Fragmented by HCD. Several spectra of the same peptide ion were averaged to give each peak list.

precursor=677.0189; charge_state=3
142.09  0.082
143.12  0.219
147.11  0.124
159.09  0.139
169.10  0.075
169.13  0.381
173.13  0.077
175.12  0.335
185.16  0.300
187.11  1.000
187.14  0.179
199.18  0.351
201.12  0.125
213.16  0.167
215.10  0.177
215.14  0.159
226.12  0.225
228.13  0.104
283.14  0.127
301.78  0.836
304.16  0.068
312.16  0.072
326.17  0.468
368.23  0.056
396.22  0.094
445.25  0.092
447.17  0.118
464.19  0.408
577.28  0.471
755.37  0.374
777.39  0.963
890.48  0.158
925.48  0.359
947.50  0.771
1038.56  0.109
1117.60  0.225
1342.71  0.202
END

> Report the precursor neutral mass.
Neutral mass: 2028.035 Da; formula: (m/z − 1.00728) × 3.

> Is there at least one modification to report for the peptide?
Yes, as follows: carbamidomethylation on C16.

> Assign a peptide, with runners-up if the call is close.
DVPVEFPQGLGLVTIC[Carbamidomethyl]ER - near certain

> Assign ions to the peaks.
{"VT-CO internal": 173.13, "y1": 175.12, "LV-CO internal": 185.16, "a2": 187.11, "TI-CO internal": 187.14, "VT internal": 201.12, "LV internal": 213.16, "b2": 215.10, "TI internal": 215.14, "PQ internal": 226.12, "GLG internal": 228.13, "PQG internal": 283.14, "y2": 304.16, "b3": 312.16, "PVE internal": 326.17, "PQGL internal": 396.22, "y3-NH3": 447.17, "y3": 464.19, "y4": 577.28, "y6": 777.39, "y7": 890.48, "y8": 947.50, "y10": 1117.60, "y12": 1342.71}

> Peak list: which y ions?
y1, y2, y3, y4, y6, y7, y8, y10 and y12.